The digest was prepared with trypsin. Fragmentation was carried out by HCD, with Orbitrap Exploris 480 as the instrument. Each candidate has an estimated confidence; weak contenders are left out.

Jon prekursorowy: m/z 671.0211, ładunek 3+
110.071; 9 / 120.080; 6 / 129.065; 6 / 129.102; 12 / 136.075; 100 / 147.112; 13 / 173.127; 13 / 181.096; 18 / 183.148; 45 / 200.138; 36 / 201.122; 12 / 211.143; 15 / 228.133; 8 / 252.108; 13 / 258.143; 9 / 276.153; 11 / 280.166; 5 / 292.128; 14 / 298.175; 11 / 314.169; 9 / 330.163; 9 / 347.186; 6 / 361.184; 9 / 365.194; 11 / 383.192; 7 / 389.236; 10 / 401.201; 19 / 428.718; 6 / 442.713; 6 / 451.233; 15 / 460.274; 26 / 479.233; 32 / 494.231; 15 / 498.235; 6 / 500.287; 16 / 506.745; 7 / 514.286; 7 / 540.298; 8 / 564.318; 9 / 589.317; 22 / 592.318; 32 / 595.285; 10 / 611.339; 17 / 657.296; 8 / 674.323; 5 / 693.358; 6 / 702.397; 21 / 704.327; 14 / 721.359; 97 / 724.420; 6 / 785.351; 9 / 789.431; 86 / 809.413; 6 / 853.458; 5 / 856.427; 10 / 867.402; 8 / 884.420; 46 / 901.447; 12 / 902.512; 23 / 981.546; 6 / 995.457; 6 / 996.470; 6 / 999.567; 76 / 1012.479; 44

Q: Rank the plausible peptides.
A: NINHIEYQPLSLEALEK (90%)

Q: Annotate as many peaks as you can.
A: 147.112 is y1 +K, 276.153 is y2 +E, 389.236 is y3 +L, 460.274 is y4 +A, 589.317 is y5 +E, 702.397 is y6 +L, 789.431 is y7 +S, 902.512 is y8 +L, 999.567 is y9 +P, 500.287 is y9(2+), 564.318 is y10(2+) +Q, 228.133 is b2 +NI, 479.233 is b4 +NH, 592.318 is b5 +I, 721.359 is b6 +E, 361.184 is b6(2+), 884.420 is b7 +Y, 442.713 is b7(2+), 1012.479 is b8 +Q, 506.745 is b8(2+), 129.102 is y1-H2O, 258.143 is y2-H2O, 704.327 is b6-NH3, 867.402 is b7-NH3, 995.457 is b8-NH3, 498.235 is b8-NH3(2+), 200.138 is a2, 856.427 is a7, 173.127 is int(LS-CO), 183.148 is int(PL-CO), 201.122 is int(LS), 211.143 is int(PL), 252.108 is int(NH), 280.166 is int(PLS-H2O), 292.128 is int(YQ), 298.175 is int(PLS), 314.169 is int(LEA), 330.163 is int(SLE), 365.194 is int(INH), 401.201 is int(SLEA), 494.231 is int(NHIE), 540.298 is int(PLSLE), 611.339 is int(PLSLEA), 110.071 is immonium H, 136.075 is immonium Y

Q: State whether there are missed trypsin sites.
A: It has none.